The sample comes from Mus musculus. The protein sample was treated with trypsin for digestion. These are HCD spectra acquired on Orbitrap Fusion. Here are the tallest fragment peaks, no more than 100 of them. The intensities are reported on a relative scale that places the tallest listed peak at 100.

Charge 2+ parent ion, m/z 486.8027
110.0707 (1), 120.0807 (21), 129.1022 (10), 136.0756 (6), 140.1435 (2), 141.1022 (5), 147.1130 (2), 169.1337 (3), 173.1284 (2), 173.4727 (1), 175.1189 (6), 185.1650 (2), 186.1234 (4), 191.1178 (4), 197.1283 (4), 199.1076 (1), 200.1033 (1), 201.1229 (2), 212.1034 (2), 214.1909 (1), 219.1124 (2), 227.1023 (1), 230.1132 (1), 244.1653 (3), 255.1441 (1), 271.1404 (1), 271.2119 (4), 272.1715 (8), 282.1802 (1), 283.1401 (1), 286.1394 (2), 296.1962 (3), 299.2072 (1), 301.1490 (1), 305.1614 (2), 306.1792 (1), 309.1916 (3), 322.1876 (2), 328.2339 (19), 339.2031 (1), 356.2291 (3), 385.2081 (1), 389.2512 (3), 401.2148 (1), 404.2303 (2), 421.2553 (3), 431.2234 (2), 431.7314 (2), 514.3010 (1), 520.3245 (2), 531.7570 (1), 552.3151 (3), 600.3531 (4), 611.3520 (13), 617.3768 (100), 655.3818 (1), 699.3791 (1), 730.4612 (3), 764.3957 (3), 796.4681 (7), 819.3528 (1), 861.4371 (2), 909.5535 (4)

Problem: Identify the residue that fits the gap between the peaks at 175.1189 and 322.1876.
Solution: That is a gap of 147.0687, so it matches phenylalanine (F) (residue mass 147.0684).

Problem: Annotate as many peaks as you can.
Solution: {"175.1189": "y1 +R", "322.1876": "y2 +F", "421.2553": "y3 +V", "520.3245": "y4 +V", "617.3768": "y5 +P", "309.1916": "y5²⁺", "730.4612": "y6 +I", "356.2291": "b2 +K[+114.0429]I", "305.1614": "y2-NH3", "404.2303": "y3-NH3", "600.3531": "y5-NH3", "339.2031": "b2-NH3", "328.2339": "a2", "169.1337": "int PV-CO", "197.1283": "int PV", "296.1962": "int PVV", "120.0807": "immonium F"}

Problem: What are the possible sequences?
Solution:
1) K[+114.0429]IPVVFR, probability 99%